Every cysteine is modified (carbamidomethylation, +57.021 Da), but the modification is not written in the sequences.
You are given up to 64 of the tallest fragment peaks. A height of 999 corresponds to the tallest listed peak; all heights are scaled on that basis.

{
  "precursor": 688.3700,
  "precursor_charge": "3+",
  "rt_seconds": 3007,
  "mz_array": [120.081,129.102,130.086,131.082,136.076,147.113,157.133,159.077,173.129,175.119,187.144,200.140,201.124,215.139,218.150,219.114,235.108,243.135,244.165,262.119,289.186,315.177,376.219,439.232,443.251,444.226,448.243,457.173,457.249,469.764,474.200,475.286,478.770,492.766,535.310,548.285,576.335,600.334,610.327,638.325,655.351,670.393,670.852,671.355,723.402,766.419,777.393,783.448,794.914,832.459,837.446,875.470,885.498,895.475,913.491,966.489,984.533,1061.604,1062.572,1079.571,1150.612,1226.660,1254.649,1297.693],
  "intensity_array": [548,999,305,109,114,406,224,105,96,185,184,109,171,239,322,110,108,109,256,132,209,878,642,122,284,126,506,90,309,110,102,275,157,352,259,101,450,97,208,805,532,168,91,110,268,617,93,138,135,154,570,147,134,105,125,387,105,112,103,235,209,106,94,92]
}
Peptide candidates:
#1 SARPPEKFALENFTVSAAK - very high, 99%
Cleavages seen: 15 of 18
From protein: Cell division cycle-associated 7-like protein (CDCA7L, Q96GN5)
Location: 274-292
Protein's organism: Homo sapiens
Peak assignments: 147.113 is y1; 218.150 is y2; 289.186 is y3; 376.219 is y4; 475.286 is y5; 576.335 is y6; 723.402 is y7; 837.446 is y8; 966.489 is y9; 1079.571 is y10; 1150.612 is y11; 159.077 is b2; 315.177 is b3; 638.325 is b6; 766.419 is b7; 913.491 is b8; 457.249 is b8 2+; 984.533 is b9; 492.766 is b9 2+; 1226.660 is b11; 670.852 is b12 2+; 794.914 is b14 2+; 129.102 is y1-H2O; 130.086 is y1-NH3; 200.140 is y2-H2O; 201.124 is y2-NH3; 895.475 is b8-H2O; 448.243 is b8-H2O 2+; 131.082 is a2; 610.327 is a6; 885.498 is a8; 215.139 is internal-LE-CO; 219.114 is internal-FA; 243.135 is internal-LE; 262.119 is internal-NF; 120.081 is immonium F; 671.355 is b12 2+ M+1

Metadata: The sample was taken from Homo sapiens. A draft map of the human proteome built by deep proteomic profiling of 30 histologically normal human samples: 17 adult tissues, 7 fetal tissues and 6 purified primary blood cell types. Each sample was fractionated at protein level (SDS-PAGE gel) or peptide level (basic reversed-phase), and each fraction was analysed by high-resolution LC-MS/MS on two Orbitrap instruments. Experimental condition: clinical group: histologically normal; time: fetal; material: ovary; extract: basic reversed-phase peptide fractionation; method: basic reversed-phase fractionation, LTQ Orbitrap Elite; fraction: 19. Cleaved with trypsin. Precursor fragmentation: HCD.